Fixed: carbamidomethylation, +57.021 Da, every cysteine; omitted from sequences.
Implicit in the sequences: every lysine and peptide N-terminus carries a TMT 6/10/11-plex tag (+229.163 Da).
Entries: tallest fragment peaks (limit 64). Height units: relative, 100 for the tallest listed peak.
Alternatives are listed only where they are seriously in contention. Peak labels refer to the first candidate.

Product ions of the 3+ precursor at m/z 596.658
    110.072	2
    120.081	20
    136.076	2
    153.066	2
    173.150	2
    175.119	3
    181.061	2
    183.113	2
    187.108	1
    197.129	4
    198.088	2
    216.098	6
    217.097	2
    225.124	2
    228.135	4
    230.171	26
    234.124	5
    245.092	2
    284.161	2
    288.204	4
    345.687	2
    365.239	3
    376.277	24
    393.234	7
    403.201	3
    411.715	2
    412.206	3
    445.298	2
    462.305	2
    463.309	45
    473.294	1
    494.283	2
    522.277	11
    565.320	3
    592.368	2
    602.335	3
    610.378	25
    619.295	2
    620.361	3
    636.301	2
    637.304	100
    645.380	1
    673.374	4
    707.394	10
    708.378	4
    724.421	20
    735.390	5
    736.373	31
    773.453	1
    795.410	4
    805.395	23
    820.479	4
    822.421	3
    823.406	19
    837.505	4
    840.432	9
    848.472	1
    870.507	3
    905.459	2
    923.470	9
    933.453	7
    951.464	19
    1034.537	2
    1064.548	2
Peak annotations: {"376.277": "y1", "463.309": "y2", "610.378": "y3", "724.421": "y4", "837.505": "y5", "393.234": "b1", "522.277": "b2", "637.304": "b3", "736.373": "b4", "823.406": "b5", "951.464": "b6", "1064.548": "b7", "445.298": "y2-H2O", "592.368": "y3-H2O", "707.394": "y4-NH3", "820.479": "y5-NH3", "619.295": "b3-H2O", "805.395": "b5-H2O", "933.453": "b6-H2O", "365.239": "a1", "494.283": "a2", "708.378": "a4", "795.410": "a5", "923.470": "a6", "187.108": "internal VS", "198.088": "internal SQ-H2O", "216.098": "internal SQ", "228.135": "internal LN", "120.081": "imm. F", "136.076": "imm. Y", "230.171": "tag ion"}
Sequences that fit:
  YEDVSQLNFSK, confident, 99%
PTMs: only the fixed ones
Formula: C75[13C]8H128N16[15N]2O25
Theoretical neutral mass: 1786.9507 Da
From protein: DREF transcription factor (Dref, O96083)
Neutral mass: 1786.952 Da
Order taken from the database: none

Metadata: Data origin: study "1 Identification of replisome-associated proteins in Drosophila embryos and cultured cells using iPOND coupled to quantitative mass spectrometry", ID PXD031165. The sample was sourced from Drosophila melanogaster. Sample conditions: extract: iPOND streptavidin pull-down of EdU-labelled nascent chromatin; multiplexed conditions: EdU pulse and thymidine chase replicates. Digestion was done with trypsin. Fragmentation mode: HCD.